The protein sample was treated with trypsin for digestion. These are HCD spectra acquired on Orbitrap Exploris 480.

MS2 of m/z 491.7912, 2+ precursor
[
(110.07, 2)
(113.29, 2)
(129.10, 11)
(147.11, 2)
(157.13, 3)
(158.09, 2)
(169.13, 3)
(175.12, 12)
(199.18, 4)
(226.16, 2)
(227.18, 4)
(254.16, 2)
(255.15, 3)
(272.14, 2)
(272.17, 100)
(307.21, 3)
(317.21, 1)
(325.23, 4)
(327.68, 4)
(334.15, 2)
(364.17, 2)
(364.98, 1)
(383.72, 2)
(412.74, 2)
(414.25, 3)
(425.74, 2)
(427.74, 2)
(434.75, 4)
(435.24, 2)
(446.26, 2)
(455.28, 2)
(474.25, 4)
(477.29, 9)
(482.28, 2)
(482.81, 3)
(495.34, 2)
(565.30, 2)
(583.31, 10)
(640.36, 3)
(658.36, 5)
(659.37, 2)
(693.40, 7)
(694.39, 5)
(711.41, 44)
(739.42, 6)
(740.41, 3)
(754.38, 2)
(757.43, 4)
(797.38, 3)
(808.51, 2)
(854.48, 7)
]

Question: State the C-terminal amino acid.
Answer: Arginine (R).

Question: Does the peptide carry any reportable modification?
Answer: The answer is no.

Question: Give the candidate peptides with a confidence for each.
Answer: KPVGLTDPR (99%)

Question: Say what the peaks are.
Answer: 158.09 [y1-NH3], 175.12 [y1], 226.16 [b2], 255.15 [y2-NH3], 272.17 [y2], 307.21 [b3-H2O], 325.23 [b3], 427.74 [y8 2+], 495.34 [b5], 640.36 [y6-H2O], 658.36 [y6], 693.40 [b7-H2O], 694.39 [b7-NH3], 711.41 [b7], 739.42 [y7-H2O], 740.41 [y7-NH3], 757.43 [y7], 854.48 [y8]

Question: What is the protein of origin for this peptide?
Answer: Methylenetetrahydrofolate--tRNA-(uracil-5-)-methyltransferase TrmFO (trmFO, A0A4P6HJ63, Solidesulfovibrio carbinolicus), residues 249 to 257.